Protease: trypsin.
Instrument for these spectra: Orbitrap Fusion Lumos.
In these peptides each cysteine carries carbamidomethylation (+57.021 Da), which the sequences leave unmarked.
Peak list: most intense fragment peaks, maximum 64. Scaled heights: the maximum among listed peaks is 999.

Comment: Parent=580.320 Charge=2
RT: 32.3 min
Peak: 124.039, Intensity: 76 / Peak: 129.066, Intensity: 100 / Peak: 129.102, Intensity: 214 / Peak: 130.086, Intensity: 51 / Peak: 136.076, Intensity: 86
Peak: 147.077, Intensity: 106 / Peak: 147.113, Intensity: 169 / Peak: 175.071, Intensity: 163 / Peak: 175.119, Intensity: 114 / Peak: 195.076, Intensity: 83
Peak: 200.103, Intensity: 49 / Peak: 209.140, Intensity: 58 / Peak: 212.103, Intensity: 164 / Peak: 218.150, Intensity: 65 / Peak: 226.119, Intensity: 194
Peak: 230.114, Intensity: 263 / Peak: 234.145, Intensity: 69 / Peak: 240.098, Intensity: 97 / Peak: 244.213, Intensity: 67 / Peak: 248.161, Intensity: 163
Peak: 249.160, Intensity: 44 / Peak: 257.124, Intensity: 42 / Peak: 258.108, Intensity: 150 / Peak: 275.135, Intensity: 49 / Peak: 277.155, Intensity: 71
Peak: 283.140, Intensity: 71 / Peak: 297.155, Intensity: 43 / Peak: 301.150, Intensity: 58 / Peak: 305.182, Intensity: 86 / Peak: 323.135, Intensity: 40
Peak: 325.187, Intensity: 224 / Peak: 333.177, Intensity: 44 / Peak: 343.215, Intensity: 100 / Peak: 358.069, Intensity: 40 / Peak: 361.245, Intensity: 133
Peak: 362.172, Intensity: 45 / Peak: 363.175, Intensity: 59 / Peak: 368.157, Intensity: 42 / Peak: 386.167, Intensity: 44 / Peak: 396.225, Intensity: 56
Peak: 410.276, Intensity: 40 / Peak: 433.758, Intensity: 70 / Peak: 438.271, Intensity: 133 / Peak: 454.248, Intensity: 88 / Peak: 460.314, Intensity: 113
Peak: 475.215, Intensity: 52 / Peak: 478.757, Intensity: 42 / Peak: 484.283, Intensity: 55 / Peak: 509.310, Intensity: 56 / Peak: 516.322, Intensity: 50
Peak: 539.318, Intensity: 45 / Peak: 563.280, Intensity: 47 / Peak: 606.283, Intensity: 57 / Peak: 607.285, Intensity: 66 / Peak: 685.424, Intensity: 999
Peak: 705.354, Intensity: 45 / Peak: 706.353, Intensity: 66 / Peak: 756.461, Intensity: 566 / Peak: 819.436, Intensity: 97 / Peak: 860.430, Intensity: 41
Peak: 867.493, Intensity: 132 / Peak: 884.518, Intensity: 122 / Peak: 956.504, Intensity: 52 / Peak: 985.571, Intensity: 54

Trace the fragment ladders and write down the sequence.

Precursor: m/z 580.320; charge: 2+; neutral mass: 1158.625 Da.

y series, reading in from the C-terminus, initial value water plus a proton (19.018):
y1 147.113: +128.095 = K
y2 248.161: +101.048 = T
y3 361.245: +113.084 = L/I
y4 460.314: +99.069 = V
y6 685.424: +225.110 = a gap, perhaps P + Q
y7 756.461: +71.037 = A
y8 884.518: +128.057 = Q
y9 985.571: +101.053 = T
Remainder from the last y ion to MH+: 174.06 = tentatively S + S

We read the b series from the N-terminus, starting from a proton (1.007):
b2 175.071: +174.064 = tentatively S + S
b(n) 475.215: +300.144 = a gap (residues unknown)

Together the steps give [gap 174.064]TQA[gap 225.110]VLTK, with each open stretch written as its mass. Mass does not tell L from I, so L stands for either.

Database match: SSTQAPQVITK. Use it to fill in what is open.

SS weighs 174.064, for the gap of 174.064.
PQ weighs 225.111, for the gap of 225.110.
Calculated mass 1158.624 Da; observed 1158.625 Da.

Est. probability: 0.99
Fragment annotation:
ion	m/z
y1	147.113
y2	248.161
y3	361.245
y4	460.314
y6	685.424
y6 2+	343.215
y7	756.461
y8	884.518
y9	985.571
b2	175.071
b5	475.215
y1-H2O	129.102
y1-NH3	130.086
y8-NH3	867.493
y8-H2O 2+	433.758
y9-H2O 2+	484.283
b3-H2O	258.108
b4-H2O	386.167
a2	147.077
int QA	200.103
int TQ-H2O	212.103
int PQ	226.119
int TQ	230.114
int TQA-H2O	283.140
int QAP	297.155
int TQA	301.150
int PQV	325.187
int APQV	396.225
int PQVI	438.271
int PQVIT	539.318